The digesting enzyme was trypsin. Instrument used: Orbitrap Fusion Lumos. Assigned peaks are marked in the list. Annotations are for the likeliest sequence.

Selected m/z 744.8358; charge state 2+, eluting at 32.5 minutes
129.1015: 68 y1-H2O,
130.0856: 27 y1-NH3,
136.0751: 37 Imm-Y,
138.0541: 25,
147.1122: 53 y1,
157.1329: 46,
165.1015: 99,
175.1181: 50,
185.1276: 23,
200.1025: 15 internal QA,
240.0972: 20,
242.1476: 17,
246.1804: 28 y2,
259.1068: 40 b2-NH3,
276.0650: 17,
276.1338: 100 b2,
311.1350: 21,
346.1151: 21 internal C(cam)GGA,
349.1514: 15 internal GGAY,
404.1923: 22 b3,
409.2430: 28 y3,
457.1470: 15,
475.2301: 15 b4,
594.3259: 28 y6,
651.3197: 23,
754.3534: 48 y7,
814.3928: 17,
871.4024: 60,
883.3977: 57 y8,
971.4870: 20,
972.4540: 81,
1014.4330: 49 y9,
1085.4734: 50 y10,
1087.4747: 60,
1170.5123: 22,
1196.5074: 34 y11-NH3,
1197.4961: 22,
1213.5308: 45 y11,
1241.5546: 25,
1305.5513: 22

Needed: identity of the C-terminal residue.
Lysine (K)

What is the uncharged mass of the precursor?
1487.657 Da; that is (m/z − 1.00728) times 2.

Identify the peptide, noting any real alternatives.
FQQAMEC(cam)GGAYVK
Confidence: 99%
Alternatives: none

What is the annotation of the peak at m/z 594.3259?
m/z 594.3259 corresponds to y6, i.e. the last 6 residues (GGAYVK), charge 1+.